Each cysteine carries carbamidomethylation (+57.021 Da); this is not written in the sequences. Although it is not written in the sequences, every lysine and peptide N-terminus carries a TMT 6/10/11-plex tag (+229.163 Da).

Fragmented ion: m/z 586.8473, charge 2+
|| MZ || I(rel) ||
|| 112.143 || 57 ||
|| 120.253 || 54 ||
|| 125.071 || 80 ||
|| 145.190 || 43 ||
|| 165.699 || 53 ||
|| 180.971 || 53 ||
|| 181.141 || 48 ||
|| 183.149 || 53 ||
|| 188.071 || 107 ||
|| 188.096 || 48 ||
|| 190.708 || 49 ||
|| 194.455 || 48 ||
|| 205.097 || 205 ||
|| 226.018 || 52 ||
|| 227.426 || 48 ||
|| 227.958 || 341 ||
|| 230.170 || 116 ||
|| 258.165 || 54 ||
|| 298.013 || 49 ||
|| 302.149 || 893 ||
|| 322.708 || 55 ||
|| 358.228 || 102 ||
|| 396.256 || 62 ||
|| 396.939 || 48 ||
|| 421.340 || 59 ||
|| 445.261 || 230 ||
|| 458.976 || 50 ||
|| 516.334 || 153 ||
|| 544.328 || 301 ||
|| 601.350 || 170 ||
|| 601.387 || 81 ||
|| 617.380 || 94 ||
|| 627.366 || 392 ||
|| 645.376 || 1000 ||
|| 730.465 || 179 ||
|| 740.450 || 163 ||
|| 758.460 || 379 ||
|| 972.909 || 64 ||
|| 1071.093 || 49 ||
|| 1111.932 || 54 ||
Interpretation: GASVTLLPW (99%)
Mods: only the fixed ones
Backbone bonds with an ion: 7 of 8
Protein: Multifunctional protein r (r, P05990)
Location: 215-223
Species: Drosophila melanogaster
Observed mass: 1171.680 Da
Fragment ions: 205.097 y(1) | 230.170 whole tag | 302.149 y(2) | 358.228 b(2) | 445.261 b(3) | 516.334 a(4) | 544.328 b(4) | 617.380 a(5) | 627.366 b(5)-H2O | 645.376 b(5) | 730.465 a(6) | 740.450 b(6)-H2O | 758.460 b(6)

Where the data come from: The sample analysed here came from Drosophila melanogaster. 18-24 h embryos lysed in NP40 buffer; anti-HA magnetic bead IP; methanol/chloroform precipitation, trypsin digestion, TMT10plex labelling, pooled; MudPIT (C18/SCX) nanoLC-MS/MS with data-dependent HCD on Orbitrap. Digest: trypsin. Instrument used: Orbitrap Fusion. Fragmentation used: HCD.